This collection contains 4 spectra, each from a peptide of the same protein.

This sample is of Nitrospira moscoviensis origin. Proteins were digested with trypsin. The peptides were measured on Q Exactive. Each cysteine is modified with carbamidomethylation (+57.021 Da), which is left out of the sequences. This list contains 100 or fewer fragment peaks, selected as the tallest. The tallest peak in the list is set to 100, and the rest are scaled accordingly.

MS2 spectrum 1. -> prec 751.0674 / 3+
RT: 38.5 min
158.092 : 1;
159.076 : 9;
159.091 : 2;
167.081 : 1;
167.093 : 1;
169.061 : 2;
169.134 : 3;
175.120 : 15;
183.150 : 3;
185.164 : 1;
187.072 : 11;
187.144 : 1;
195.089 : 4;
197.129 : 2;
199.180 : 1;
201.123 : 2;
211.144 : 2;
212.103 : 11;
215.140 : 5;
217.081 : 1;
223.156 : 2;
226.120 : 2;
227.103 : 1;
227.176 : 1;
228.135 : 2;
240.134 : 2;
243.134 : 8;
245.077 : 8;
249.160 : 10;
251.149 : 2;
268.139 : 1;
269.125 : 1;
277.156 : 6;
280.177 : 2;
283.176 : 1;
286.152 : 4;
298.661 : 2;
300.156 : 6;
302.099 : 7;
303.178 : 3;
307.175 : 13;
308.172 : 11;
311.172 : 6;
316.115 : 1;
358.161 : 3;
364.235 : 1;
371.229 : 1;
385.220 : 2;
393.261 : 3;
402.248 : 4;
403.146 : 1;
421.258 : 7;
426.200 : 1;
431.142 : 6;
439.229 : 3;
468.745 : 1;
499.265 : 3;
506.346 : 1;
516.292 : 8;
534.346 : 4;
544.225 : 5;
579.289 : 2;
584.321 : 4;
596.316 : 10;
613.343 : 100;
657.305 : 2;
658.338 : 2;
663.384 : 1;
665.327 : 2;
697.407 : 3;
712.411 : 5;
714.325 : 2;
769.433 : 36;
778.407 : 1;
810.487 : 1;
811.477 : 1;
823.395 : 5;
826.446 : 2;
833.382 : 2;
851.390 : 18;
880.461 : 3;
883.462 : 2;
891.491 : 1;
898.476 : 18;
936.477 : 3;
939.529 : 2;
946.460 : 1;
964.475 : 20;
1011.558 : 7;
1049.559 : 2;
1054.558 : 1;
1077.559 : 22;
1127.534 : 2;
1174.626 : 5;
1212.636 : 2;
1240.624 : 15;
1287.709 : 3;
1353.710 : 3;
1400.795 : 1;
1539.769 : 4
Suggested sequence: DADELIGHILYLEGVPNVQR
Match probability: 0.99
Annotated peaks: 158.092 = y1-NH3, 159.076 = a2, 167.093 = int(GH-CO), 169.061 = b2-H2O, 169.134 = int(VP-CO), 175.120 = y1, 187.072 = b2, 195.089 = int(GH), 197.129 = int(VP), 199.180 = int(LI-CO), 212.103 = int(PN), 215.140 = int(EL-CO), 217.081 = int(DE-CO), 223.156 = int(HI-CO), 227.176 = int(LI), 228.135 = int(VQ), 243.134 = int(EL), 245.077 = int(DE), 249.160 = int(LY-CO), 251.149 = int(HI), 277.156 = int(LY), 286.152 = y2-NH3, 298.661 = y5-NH3^2+, 300.156 = int(LEG), 302.099 = b3, 303.178 = y2, 307.175 = y5^2+, 308.172 = int(IGH), 311.172 = int(VPN), 316.115 = int(ADE), 358.161 = int(DEL), 364.235 = int(HIL), 385.220 = y7^2+, 402.248 = y3, 403.146 = a4, 421.258 = int(LIGH), 426.200 = b8^2+, 431.142 = b4, 439.229 = int(PNVQ), 499.265 = y4-NH3, 516.292 = y4, 544.225 = b5, 596.316 = y5-NH3, 613.343 = y5, 657.305 = b6, 712.411 = y6, 714.325 = b7, 769.433 = y7, 823.395 = a8, 833.382 = b8-H2O, 851.390 = b8, 880.461 = y8-H2O, 898.476 = y8, 936.477 = a9, 946.460 = b9-H2O, 964.475 = b9, 1011.558 = y9, 1049.559 = a10, 1077.559 = b10, 1174.626 = y10, 1212.636 = a11, 1240.624 = b11, 1287.709 = y11, 1353.710 = b12, 1400.795 = y12, 1539.769 = b14

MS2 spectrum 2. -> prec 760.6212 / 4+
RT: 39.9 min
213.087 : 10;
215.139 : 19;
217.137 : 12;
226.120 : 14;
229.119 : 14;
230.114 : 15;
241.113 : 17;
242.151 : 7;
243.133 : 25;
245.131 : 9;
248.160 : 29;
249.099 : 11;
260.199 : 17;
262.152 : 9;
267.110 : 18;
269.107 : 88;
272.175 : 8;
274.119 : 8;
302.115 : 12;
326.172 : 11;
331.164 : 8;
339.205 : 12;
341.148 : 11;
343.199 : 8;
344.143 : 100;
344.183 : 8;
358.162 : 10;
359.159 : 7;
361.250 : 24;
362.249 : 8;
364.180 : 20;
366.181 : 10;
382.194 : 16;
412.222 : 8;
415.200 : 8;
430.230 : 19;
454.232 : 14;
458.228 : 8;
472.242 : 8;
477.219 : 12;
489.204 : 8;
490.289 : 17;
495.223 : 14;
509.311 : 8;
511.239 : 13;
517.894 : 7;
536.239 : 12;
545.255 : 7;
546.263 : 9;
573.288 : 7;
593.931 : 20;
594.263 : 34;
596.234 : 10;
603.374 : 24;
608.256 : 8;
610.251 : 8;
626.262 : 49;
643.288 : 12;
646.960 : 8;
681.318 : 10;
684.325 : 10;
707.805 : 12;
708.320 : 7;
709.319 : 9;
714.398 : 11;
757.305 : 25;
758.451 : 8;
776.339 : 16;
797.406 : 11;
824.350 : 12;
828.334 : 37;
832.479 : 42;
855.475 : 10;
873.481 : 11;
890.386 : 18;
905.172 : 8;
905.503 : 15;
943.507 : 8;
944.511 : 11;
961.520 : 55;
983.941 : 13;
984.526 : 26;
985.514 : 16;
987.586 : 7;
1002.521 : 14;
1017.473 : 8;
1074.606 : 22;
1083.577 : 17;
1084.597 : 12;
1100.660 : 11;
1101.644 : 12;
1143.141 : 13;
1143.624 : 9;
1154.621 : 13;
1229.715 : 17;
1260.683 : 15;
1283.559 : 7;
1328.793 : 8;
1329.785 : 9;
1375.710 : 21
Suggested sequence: HMLEDMAKDVDEHIDWIETQLETIK
Match probability: 0.99
Annotated peaks: 215.139 = int(TI), 217.137 = int(ML-CO), 229.119 = int(ID), 230.114 = int(TQ), 241.113 = a2, 242.151 = int(QL), 243.133 = int(LE), 245.131 = int(ML), 249.099 = int(EH-H2O), 260.199 = y2, 267.110 = int(EH), 269.107 = b2, 274.119 = int(DW-CO), 302.115 = int(DW), 326.172 = int(IET-H2O), 341.148 = int(ETQ-H2O), 343.199 = int(KDV), 344.183 = int(IET), 358.162 = int(LED), 359.159 = int(ETQ), 361.250 = y3, 364.180 = b3-H2O, 366.181 = int(HID), 382.194 = b3, 415.200 = int(IDW), 458.228 = int(KDVD), 472.242 = int(IETQ), 489.204 = int(MLED), 490.289 = y4, 495.223 = int(DEHI), 511.239 = b4, 517.894 = b13^3+, 536.239 = b9^2+, 593.931 = b15^3+, 594.263 = b15^3+ M+1, 603.374 = y5, 608.256 = b5-H2O, 626.262 = b5, 643.288 = b11^2+, 707.805 = b12^2+, 714.398 = y6-NH3, 757.305 = b6, 776.339 = b13^2+, 824.350 = b14-NH3^2+, 828.334 = b7, 832.479 = y7, 890.386 = b15^2+, 943.507 = y8-H2O, 944.511 = y8-NH3, 961.520 = y8, 1074.606 = y9, 1260.683 = y10, 1375.710 = y11

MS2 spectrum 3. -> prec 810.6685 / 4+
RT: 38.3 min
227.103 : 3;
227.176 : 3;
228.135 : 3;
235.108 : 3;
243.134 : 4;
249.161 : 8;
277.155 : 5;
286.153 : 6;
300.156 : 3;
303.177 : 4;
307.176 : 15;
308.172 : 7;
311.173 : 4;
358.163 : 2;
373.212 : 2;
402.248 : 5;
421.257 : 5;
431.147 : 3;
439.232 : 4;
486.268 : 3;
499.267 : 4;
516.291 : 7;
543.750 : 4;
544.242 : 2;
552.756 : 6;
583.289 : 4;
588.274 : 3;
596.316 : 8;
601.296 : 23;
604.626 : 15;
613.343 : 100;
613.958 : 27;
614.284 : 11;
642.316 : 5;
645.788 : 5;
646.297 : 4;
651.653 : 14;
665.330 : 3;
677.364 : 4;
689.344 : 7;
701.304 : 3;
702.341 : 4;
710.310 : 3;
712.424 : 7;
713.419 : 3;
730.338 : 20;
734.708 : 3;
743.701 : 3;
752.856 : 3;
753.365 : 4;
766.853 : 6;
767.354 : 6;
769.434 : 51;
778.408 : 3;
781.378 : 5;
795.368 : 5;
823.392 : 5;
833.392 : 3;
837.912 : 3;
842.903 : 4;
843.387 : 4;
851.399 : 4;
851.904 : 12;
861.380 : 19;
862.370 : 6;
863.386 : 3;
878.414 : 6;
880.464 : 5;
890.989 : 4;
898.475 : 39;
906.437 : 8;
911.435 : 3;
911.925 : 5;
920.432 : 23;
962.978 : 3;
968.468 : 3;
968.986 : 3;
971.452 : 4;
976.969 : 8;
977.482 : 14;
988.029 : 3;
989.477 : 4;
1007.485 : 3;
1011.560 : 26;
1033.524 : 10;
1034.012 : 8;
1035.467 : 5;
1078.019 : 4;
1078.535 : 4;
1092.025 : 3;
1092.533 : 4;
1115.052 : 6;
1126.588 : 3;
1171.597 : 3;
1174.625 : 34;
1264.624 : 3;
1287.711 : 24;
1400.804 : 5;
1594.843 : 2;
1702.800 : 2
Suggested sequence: ERSIDEMKDADELIGHILYLEGVPNVQR
Match probability: 0.99
Annotated peaks: 227.176 = int(LI), 228.135 = int(VQ), 243.134 = int(EL), 249.161 = int(LY-CO), 277.155 = int(LY), 286.153 = b2, 300.156 = int(LEG), 303.177 = y2, 307.176 = y5^2+, 308.172 = int(IGH), 311.173 = int(VPN), 358.163 = int(IDE), 402.248 = y3, 421.257 = int(LIGH), 439.232 = int(PNVQ), 486.268 = b4, 499.267 = y4-NH3, 516.291 = y4, 543.750 = b9-H2O^2+, 544.242 = b9-NH3^2+, 552.756 = b9^2+, 583.289 = b5-H2O, 588.274 = b10^2+, 596.316 = y5-NH3, 601.296 = b5, 613.343 = y5, 613.958 = b16^3+, 645.788 = b11^2+, 651.653 = b17^3+, 689.344 = b18^3+, 701.304 = b12-H2O^2+, 702.341 = a6, 710.310 = b12^2+, 730.338 = b6, 743.701 = b19^3+, 766.853 = b13^2+, 767.354 = b13^2+ M+1, 769.434 = y7, 778.408 = y27^4+, 823.392 = b14^2+, 842.903 = b15-H2O^2+, 843.387 = b15-NH3^2+, 851.904 = b15^2+, 861.380 = b7, 880.464 = y23^3+, 898.475 = y8, 911.435 = b16-H2O^2+, 911.925 = b16-NH3^2+, 920.432 = b16^2+, 968.468 = b17-NH3^2+, 976.969 = b17^2+, 989.477 = b8, 1011.560 = y9, 1033.524 = b18^2+, 1115.052 = b19^2+, 1171.597 = b20^2+, 1174.625 = y10, 1264.624 = b22^2+, 1287.711 = y11, 1400.804 = y12, 1702.800 = b15

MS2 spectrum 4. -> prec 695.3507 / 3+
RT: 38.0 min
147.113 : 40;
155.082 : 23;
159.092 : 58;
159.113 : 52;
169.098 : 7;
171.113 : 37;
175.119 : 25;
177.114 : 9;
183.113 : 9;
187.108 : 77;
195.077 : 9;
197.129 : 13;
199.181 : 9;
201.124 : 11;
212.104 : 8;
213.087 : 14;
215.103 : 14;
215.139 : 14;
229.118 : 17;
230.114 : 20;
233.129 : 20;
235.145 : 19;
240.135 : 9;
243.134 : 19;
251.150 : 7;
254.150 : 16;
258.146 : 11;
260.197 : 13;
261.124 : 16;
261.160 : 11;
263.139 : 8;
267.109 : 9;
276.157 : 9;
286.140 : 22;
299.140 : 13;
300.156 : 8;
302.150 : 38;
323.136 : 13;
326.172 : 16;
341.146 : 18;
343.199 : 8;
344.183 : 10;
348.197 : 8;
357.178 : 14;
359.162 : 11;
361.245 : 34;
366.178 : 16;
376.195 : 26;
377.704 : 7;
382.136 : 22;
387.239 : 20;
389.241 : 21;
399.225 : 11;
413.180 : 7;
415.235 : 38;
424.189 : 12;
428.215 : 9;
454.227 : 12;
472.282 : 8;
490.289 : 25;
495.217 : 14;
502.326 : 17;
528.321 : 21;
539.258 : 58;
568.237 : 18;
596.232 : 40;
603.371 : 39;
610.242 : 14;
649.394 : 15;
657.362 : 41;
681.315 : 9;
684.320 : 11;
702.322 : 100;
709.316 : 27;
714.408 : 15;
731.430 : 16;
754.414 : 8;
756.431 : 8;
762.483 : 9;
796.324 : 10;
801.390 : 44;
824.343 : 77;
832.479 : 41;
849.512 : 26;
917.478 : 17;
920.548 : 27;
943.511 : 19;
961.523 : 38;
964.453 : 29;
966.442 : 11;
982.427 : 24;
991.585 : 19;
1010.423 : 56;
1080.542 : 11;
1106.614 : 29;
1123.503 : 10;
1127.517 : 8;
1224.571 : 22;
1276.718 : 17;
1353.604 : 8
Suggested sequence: DVDEHIDWIETQLETIK
Match probability: 0.90
Annotated peaks: 147.113 = y1, 159.092 = imm(W), 187.108 = a2, 215.103 = b2, 260.197 = y2, 326.172 = int(IET-H2O), 343.199 = int(TQL), 344.183 = int(IET), 361.245 = y3, 366.178 = int(HID), 382.136 = int(DEH), 472.282 = y4-H2O, 490.289 = y4, 495.217 = int(DEHI), 568.237 = a5, 596.232 = b5, 603.371 = y5, 709.316 = b6, 714.408 = y6-NH3, 731.430 = y6, 824.343 = b7, 832.479 = y7, 943.511 = y8-H2O, 961.523 = y8, 982.427 = a8, 1010.423 = b8, 1123.503 = b9, 1353.604 = b11

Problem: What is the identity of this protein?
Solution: Bacterioferritin (bfrB, A0A0K2G8K8).

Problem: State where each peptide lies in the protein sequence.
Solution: ERSIDEMKDADELIGHILYLEGVPNVQR (46-73), DADELIGHILYLEGVPNVQR (54-73), HMLEDMAKDVDEHIDWIETQLETIK (118-142), DVDEHIDWIETQLETIK (126-142).

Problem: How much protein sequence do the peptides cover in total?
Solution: 53 of 158 residues (34%).